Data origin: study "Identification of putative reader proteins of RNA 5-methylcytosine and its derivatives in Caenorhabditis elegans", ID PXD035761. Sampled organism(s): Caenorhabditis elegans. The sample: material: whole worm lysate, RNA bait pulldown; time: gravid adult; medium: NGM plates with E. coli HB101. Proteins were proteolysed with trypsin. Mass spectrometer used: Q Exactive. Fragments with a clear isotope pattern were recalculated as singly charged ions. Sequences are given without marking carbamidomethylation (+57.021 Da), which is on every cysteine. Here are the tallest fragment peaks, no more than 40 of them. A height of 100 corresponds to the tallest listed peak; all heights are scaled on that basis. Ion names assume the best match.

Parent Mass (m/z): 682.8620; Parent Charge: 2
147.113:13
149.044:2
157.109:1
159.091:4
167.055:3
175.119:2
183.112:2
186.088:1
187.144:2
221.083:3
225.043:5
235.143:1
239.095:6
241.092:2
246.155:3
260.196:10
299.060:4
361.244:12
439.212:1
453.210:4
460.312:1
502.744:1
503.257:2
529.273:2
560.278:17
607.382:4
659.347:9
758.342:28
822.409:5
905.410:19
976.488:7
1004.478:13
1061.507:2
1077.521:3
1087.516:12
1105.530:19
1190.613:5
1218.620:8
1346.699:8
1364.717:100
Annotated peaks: 147.113 [y1+] | 260.196 [y2+] | 361.244 [y3+] | 453.210 [b8++] | 460.312 [y4+] | 502.744 [b9++] | 529.273 [b5+] | 607.382 [y5+] | 758.342 [b7+] | 905.410 [b8+] | 976.488 [a9+] | 1004.478 [b9+] | 1087.516 [b10-H2O+] | 1105.530 [b10+] | 1190.613 [y11-H2O+] | 1218.620 [b11+] | 1364.717 [precursor+]
Best hit: RTAAENDFVTLK
Certainty: 99%
PTMs: none
Elemental formula: C59H97N17O20
Intensity explained: 75%
Backbone bonds with an ion: 6 of 11
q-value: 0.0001